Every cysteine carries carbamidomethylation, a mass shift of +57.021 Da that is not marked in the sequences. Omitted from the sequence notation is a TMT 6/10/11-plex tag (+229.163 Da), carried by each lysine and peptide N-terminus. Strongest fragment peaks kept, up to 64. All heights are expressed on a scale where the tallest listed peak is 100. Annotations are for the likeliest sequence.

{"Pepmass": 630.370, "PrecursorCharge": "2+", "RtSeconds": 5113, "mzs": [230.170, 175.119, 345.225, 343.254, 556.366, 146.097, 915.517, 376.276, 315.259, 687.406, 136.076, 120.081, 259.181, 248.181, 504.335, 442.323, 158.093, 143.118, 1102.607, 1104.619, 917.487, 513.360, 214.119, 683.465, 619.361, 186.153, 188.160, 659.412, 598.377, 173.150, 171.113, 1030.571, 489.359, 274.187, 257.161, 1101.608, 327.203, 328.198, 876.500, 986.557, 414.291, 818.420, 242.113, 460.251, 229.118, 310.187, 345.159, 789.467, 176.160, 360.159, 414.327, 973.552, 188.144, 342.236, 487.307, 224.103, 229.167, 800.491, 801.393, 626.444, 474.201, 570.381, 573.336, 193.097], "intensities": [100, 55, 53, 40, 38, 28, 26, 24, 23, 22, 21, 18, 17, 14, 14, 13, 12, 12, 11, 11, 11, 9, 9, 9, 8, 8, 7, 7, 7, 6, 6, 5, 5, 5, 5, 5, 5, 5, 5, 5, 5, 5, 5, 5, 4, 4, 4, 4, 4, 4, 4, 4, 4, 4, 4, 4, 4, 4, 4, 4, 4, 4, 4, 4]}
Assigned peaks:
y1 175.119
y2 274.187
y3 345.225
y4 460.251
y5 573.336
y7 818.420
y8 917.487
b1 343.254
b2 442.323
b3 556.366
b4 687.406
b5 800.491
b6 915.517
b7 986.557
y1-NH3 158.093
y2-NH3 257.161
y3-NH3 328.198
y7-NH3 801.393
a1 315.259
a2 414.327
a4 659.412
internal AV-CO 143.118
internal AV 171.113
internal VN 214.119
internal LD 229.118
internal VNM 345.159
internal MLD 360.159
internal NMLD 474.201
whole tag 230.170
Proposed peptides:
* LVNMLDAVR | 0.99
Modified residues: only the fixed ones
Theoretical neutral mass: 1258.7270 Da
Share of listed intensity explained: 62%
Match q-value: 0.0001
From protein: Caveolae-associated protein 2 (Cavin2, Q63918)
Organism: Mus musculus
Neutral mass: 1258.725 Da

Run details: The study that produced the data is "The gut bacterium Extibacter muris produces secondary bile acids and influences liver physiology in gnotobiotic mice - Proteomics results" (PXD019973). The specimen is from Mus musculus. Recorded for this sample: material: liver. Protein digestion was performed with trypsin. Spectrometer: Q Exactive HF.